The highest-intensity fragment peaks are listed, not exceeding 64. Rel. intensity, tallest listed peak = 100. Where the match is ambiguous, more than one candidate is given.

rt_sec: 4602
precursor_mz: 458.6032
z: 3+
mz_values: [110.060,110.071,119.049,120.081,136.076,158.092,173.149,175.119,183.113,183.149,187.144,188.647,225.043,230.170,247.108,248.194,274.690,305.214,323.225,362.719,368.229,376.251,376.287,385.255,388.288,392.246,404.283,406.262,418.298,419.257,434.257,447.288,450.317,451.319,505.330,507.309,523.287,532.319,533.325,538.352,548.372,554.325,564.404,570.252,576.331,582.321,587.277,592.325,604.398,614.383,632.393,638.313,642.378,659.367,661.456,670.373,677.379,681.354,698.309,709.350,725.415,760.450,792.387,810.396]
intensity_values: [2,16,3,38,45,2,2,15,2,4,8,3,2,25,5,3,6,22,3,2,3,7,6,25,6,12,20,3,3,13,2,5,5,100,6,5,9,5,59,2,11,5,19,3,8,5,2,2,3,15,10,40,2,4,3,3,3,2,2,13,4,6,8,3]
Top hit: [+304.2071]-SMDATLK[+304.2071] [99%]
Chemical formula: C47[13C]14H106N10[15N]4O18S
Precursor error: -0.3 ppm
Matched intensity: 34%
Bond coverage: 6 of 6
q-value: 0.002
Protein: Charged multivesicular body protein 1b (CHMP1B, Q7LBR1)
Location: 98-104
Measured neutral mass: 1372.788 Da
Residues the ladder does not order: none
Fragment matches: 451.319 y1; 564.404 y2; 392.246 b1; 523.287 b2; 638.313 b3; 709.350 b4; 810.396 b5; 792.387 b5-18; 681.354 a4; 305.214 tag ion

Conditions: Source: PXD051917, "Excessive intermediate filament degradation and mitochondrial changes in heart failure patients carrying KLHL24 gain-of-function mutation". The sample material stems from Homo sapiens. Proteins were digested with trypsin. Setup: Orbitrap Exploris 480, HCD.